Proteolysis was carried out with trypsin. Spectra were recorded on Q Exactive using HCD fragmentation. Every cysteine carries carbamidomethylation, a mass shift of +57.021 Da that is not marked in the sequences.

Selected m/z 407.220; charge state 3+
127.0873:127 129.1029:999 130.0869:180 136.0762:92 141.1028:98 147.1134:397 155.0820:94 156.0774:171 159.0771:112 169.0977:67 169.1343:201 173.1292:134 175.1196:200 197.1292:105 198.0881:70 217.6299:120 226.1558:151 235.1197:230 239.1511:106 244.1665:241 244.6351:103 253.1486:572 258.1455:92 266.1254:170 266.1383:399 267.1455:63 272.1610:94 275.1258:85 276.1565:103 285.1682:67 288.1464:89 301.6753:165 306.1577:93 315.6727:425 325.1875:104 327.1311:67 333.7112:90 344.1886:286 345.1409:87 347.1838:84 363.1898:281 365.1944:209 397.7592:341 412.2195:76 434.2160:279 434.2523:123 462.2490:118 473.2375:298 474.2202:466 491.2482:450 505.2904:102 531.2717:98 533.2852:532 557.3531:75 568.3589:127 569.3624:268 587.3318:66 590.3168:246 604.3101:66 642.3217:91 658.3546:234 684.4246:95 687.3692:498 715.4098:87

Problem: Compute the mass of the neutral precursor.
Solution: With 1.00728 as the proton mass, (m/z − 1.00728) × 3 = 1218.638 Da.

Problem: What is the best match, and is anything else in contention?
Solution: APHQVPVQSEK
Conf.: very strong, 99%
Close rivals: none in contention

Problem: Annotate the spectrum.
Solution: y1-H2O = 129.1029, b5 = 533.2852, y6 = 687.3692, y4-NH3 = 474.2202, y4 = 491.2482, b6 2+ = 315.6727, y1 = 147.1134, y4-H2O = 473.2375, y6 2+ = 344.1886, y3 = 363.1898, b4 = 434.2160, y5 = 590.3168, internal PH = 235.1197, internal HQV = 365.1944, internal VP-CO = 169.1343, y1-NH3 = 130.0869, internal HQ = 266.1254, internal PHQV = 462.2490, internal VP = 197.1292, internal QVP = 325.1875, y2 = 276.1565, a5 = 505.2904, a2 = 141.1028, b3 = 306.1577, y2-H2O = 258.1455, b3-H2O = 288.1464, internal QSE = 345.1409, internal PVQS = 412.2195, b2 = 169.0977, internal QSE-H2O = 327.1311, b5 2+ = 267.1455